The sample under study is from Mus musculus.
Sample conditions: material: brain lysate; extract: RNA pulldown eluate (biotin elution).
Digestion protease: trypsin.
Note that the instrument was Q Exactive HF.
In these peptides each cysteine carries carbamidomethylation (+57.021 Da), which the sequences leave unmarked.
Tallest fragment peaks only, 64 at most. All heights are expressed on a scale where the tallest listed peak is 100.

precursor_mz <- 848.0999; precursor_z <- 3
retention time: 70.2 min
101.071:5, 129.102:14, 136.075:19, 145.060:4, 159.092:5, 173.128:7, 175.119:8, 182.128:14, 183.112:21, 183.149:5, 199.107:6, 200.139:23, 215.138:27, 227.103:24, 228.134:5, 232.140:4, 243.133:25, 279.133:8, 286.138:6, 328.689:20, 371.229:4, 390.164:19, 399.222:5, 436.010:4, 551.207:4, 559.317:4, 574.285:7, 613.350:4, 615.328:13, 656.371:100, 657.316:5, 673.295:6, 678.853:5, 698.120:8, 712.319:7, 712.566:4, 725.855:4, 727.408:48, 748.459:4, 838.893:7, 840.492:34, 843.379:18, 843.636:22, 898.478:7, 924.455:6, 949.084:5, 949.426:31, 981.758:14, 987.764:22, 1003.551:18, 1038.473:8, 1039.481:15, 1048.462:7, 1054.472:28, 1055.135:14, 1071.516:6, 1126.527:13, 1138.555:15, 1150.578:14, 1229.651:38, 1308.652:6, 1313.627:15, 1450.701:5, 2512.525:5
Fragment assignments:
* 175.12 = y1 +R
* 232.14 = y2 +G
* 559.32 = y5 +EVV
* 656.37 = y6 +P
* 328.69 = y6^2
* 727.41 = y7 +A
* 840.49 = y8 +L
* 1003.55 = y9 +Y
* 1229.65 = y11 +PE
* 615.33 = y11^2
* 1150.58 = y21^2
* 243.13 = b2 +LE
* 898.48 = b8
* 1313.63 = b12
* 657.32 = b12^2
* 843.38 = b15-NH3^2
* 215.14 = a2
* 199.11 = internal TP
* 227.10 = internal EP
* 286.14 = internal N(deam)GL
* 371.23 = internal IKE
* 390.16 = internal PEY
* 399.22 = internal N(deam)GLI
* 574.29 = internal PEYLA
* 136.08 = imm(Y)
ID: LEN(deam)GLIKEPCGTPEYLAPEVVGR
Reliability: highly likely, 85%
Runners-up: another sequence or form, less likely, 15%
PTMs: deamidation on N3
Chemical formula: C112H180N28O37S
Monoisotopic mass: 2541.2785 Da
Share of listed intensity explained: 56%
Backbone bonds with an ion: 10 of 22
Source protein: CaM kinase-like vesicle-associated protein (Camkv, Q3UHL1)
Location: 172-194
Species: Mus musculus
Precursor neutral mass: 2541.278 Da